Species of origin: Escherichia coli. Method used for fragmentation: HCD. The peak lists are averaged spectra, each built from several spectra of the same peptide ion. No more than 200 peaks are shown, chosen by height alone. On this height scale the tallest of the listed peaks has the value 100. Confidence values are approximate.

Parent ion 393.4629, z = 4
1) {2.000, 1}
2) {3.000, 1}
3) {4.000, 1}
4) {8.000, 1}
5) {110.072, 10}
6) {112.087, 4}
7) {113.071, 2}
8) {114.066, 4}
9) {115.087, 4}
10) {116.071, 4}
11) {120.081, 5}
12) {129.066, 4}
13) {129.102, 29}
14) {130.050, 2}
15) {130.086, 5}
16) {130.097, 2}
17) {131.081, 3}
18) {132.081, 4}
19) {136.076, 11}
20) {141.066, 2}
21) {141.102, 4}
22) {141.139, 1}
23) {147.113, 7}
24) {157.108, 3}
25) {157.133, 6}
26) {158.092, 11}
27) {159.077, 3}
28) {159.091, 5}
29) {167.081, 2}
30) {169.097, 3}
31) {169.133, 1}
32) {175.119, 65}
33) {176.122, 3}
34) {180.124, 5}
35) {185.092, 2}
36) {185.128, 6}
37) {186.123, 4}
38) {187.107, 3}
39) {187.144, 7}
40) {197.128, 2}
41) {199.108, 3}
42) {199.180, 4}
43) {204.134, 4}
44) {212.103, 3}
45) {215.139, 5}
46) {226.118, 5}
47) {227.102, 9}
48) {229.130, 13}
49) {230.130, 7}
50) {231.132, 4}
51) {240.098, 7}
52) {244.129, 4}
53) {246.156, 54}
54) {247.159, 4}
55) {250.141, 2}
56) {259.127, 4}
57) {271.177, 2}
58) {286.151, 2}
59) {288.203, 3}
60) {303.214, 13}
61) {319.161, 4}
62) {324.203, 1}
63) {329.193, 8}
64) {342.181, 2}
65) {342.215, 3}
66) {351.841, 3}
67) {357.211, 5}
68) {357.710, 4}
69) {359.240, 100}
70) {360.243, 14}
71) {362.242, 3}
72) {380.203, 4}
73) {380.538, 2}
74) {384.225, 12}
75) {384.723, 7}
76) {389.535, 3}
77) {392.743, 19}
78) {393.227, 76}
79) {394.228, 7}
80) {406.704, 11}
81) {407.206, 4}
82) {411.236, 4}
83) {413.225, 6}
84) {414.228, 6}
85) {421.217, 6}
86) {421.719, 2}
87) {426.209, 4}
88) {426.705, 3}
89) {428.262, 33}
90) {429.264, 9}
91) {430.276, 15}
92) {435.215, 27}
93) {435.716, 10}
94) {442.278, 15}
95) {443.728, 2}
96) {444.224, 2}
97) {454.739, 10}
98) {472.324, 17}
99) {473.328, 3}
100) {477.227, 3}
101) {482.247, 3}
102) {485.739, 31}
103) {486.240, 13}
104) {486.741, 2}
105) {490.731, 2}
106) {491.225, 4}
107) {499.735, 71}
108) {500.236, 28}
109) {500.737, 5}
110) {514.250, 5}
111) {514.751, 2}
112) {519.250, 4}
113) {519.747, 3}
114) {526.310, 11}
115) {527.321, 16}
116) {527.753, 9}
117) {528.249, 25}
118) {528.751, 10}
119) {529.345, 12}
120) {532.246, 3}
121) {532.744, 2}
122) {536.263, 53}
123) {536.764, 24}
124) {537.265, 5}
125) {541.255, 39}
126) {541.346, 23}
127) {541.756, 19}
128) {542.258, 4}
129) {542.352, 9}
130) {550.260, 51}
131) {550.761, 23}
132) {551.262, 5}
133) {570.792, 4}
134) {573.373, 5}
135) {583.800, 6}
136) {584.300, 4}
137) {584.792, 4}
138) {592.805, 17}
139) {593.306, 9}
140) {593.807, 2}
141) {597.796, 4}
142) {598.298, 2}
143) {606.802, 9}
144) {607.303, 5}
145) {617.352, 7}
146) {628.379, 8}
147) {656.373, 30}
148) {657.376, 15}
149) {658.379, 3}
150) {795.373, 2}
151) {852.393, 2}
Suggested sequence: REGRPSEGETLIAR (99%)
Modified residues: none; Molecular formula: C64H111N23O23; Calculated mass: 1569.8223 Da; Protein's organism: Escherichia coli; Stretches of unproven order: R1-E2, G3-R4, P5-S6
Fragment ions:
175.119  y(1)
246.156  y(2)
359.240  y(3)
180.124  y(3)^2
472.324  y(4)
573.373  y(5)
286.151  b(2)
250.141  b(4)^2
342.181  b(6)^2
406.704  b(7)^2
435.215  b(8)^2
499.735  b(9)^2
550.260  b(10)^2
606.802  b(11)^2
157.108  y(1)-H2O
158.092  y(1)-NH3
229.130  y(2)-NH3
342.215  y(3)-NH3
482.247  b(4)-NH3
795.373  b(7)-NH3
852.393  b(8)-NH3
426.209  b(8)-H2O^2
426.705  b(8)-NH3^2
490.731  b(9)-H2O^2
491.225  b(9)-NH3^2
541.255  b(10)-H2O^2
597.796  b(11)-H2O^2
157.133  internal-IA-CO
167.081  internal-PS-H2O
185.092  internal-PS
185.128  internal-IA
187.144  internal-TL-CO
197.128  internal-TL-H2O
215.139  internal-TL
112.087  immonium R-NH3
176.122  y(1) 13C
247.159  y(2) 13C
360.243  y(3) 13C
407.206  b(7)^2 13C
435.716  b(8)^2 13C
473.328  y(4) 13C
500.236  b(9)^2 13C
500.737  b(9)^2 13C2
541.756  b(10)-H2O^2 13C
542.258  b(10)-H2O^2 13C2
550.761  b(10)^2 13C
551.262  b(10)^2 13C2
598.298  b(11)-H2O^2 13C
607.303  b(11)^2 13C